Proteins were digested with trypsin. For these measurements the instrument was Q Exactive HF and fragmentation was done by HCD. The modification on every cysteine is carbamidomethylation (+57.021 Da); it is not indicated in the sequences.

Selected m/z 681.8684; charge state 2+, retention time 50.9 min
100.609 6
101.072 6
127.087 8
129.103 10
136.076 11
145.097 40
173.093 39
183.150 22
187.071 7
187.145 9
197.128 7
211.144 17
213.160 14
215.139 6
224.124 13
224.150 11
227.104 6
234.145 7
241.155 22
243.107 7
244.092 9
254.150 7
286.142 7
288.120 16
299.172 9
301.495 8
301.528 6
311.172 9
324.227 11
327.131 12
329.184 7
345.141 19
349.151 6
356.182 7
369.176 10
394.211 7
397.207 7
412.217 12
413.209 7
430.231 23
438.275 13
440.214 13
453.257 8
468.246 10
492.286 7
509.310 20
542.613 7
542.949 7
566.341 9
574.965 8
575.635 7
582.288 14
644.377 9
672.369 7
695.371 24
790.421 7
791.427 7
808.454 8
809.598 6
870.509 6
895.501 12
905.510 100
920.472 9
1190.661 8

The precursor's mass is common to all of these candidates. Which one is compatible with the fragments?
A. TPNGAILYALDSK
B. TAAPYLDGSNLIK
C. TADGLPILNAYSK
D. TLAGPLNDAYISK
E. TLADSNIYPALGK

C = TADGLPILNAYSK. How many b and y ions match? 1 for A, 2 for B, 11 for C, 2 for D and 1 for E.

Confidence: 0.99
Annotation: 129.103 = y1-H2O; 136.076 = imm. Y; 145.097 = a2; 173.093 = b2; 183.150 = int(LP-CO); 187.071 = int(AD); 211.144 = int(LP); 234.145 = y2; 244.092 = int(ADG); 286.142 = int(DGL); 288.120 = b3; 299.172 = int(LNA); 324.227 = int(LPI); 327.131 = b4-H2O; 345.141 = b4; 349.151 = int(NAY); 397.207 = y3; 440.214 = b5-H2O; 453.257 = y8++; 468.246 = y4; 509.310 = int(PILNA); 582.288 = y5; 672.369 = int(PILNAY); 695.371 = y6; 791.427 = y7-NH3; 808.454 = y7; 905.510 = y8